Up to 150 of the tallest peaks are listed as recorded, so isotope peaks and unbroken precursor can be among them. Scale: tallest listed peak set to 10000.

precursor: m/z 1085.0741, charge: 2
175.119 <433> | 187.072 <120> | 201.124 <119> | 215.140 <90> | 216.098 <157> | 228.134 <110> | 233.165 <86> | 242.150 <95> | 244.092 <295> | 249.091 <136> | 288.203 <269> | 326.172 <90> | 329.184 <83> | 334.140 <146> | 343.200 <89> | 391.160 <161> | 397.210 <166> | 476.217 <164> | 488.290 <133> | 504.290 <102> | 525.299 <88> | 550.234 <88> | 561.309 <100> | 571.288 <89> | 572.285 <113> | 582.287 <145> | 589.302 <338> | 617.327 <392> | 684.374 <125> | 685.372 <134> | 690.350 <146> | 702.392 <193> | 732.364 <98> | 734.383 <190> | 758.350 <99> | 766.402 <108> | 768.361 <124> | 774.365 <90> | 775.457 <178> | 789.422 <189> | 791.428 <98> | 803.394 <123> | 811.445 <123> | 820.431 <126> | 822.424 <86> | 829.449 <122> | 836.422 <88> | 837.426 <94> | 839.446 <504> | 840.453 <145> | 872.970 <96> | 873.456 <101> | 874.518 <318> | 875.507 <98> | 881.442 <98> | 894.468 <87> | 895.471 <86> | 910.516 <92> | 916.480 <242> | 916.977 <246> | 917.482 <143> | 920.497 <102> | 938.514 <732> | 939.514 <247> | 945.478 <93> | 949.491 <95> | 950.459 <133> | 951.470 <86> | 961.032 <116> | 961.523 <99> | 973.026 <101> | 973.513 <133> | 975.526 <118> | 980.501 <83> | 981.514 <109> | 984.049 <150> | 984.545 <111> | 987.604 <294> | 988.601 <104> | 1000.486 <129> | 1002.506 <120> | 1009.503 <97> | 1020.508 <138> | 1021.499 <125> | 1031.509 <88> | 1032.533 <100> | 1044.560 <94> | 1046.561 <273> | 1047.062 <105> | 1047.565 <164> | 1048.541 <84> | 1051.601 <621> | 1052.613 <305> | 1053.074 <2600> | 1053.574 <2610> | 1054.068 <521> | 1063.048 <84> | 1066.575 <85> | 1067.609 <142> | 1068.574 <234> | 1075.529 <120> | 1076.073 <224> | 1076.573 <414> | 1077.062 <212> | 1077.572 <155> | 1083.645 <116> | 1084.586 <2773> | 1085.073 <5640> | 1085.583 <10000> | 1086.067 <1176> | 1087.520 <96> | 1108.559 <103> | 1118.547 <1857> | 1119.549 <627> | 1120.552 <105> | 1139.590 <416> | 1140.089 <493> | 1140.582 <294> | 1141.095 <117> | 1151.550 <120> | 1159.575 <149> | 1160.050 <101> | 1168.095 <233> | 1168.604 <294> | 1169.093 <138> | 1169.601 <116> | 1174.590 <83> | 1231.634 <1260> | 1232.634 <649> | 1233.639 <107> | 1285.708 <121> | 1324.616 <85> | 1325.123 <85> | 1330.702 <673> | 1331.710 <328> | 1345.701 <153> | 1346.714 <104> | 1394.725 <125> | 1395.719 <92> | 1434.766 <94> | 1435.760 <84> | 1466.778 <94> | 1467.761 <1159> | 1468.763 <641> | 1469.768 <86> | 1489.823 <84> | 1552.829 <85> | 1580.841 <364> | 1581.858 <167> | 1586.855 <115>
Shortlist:
  TM[Oxidation]LNLLHVLPAFADEAELR: near certain
Modified residues: oxidation on M2 | Molecular formula: C97H157N25O29S | Theoretical neutral mass: 2168.1300 Da | Intensity explained: 69% | Bonds covered: 14 of 18 | Observed mass: 2168.134 Da | Order taken from the database: T1-M2, L3-N4, A13-D14, A16-E17
Fragment ions: y1 175.119, internal AD 187.072, internal LN 228.134, b2 249.091, y2 288.203, internal FAD 334.140, b4 476.217, y4 488.290, a5 561.309, b5-H2O 571.288, b5 589.302, y5 617.327, b6-H2O 684.374, b6 702.392, y13^2 734.383, y7 803.394, a7 811.445, b7-NH3 822.424, b7 839.446, b7 isotope 840.453, b8-CH4SO 874.518, a8 910.516, b8-H2O 920.497, b8 938.514, b8 isotope 939.514, y8 950.459, y8 isotope 951.470, y17^2 961.032, b9-CH4SO 987.604, b9-CH4SO isotope 988.601, y9 1021.499, b9 1051.601, b9 isotope 1052.613, precursor-CH4SO^2 1053.074, precursor-CH4SO^2 isotope 1053.574, precursor-CH4SO^2 2nd isotope 1054.068, precursor-H2O^2 1076.073, precursor-NH3^2 1076.573, precursor^2 1085.073, precursor^2 isotope 1085.583, y10 1118.547, y10 isotope 1119.549, y10 2nd isotope 1120.552, y11 1231.634, y11 isotope 1232.634, y11 2nd isotope 1233.639, y12 1330.702, y12 isotope 1331.710, y13 1467.761, y13 isotope 1468.763, y13 2nd isotope 1469.768, b14 1552.829, y14 1580.841, y14 isotope 1581.858

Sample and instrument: The enzyme used for digestion was trypsin. Acquisition: HCD on Q Exactive.